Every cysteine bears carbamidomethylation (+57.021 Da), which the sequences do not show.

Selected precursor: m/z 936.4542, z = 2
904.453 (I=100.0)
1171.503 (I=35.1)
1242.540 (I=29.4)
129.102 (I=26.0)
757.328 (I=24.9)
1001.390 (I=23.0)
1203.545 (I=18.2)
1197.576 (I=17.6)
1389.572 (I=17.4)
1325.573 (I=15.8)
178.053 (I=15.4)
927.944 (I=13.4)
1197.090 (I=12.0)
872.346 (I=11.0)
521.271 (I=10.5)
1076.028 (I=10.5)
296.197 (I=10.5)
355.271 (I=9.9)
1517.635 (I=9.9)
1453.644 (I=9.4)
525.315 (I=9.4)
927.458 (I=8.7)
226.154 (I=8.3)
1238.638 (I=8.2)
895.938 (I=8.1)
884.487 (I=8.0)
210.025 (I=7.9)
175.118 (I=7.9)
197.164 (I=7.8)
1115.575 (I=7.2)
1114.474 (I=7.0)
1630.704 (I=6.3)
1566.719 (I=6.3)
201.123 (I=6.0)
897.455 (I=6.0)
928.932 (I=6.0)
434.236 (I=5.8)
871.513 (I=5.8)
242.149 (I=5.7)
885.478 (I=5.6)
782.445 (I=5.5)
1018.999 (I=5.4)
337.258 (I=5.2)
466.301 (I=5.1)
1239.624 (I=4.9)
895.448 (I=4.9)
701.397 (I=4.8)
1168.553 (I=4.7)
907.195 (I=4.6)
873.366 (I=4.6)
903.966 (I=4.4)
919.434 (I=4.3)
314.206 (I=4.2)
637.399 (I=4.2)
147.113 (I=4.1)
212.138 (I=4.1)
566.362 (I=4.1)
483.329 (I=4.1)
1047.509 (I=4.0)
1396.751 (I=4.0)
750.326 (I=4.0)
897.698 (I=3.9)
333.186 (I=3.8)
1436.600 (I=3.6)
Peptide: KLLQM[+15.9949]AGIEDCYTSAR (prob. 99%)
Modifications: oxidation on M5
Elemental formula: C78H130N22O27S2
Matched intensity: 59%
Cleavages seen: 12 of 15
Source protein: Small ribosomal subunit protein uS5 (100115790, A0A7M7G622)
Residues: 201-216
Protein's organism: Nasonia vitripennis
Annotated peaks: y1 (175.118); int AGI (242.149); y3 (333.186); b3-18 (337.258); b3 (355.271); y4 (434.236); b4-17 (466.301); b4 (483.329); b5-64 (566.362); b6-64 (637.399); b6 (701.397); y13-18^2 (750.326); y6 (757.328); b8 (871.513); y7 (872.346); parent-64^2 (904.453); parent-18^2 (927.458); parent-17^2 (927.944); y8 (1001.390); y9 (1114.474); b10 (1115.575); y10 (1171.503); y11 (1242.540); y12-64 (1325.573); y12 (1389.572); y13-64 (1453.644); y13 (1517.635); y14-64 (1566.719); y14 (1630.704)

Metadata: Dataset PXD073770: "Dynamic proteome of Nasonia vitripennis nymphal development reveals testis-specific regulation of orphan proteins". Sample from Nasonia vitripennis. Digested with trypsin. These spectra were measured on Q Exactive HF.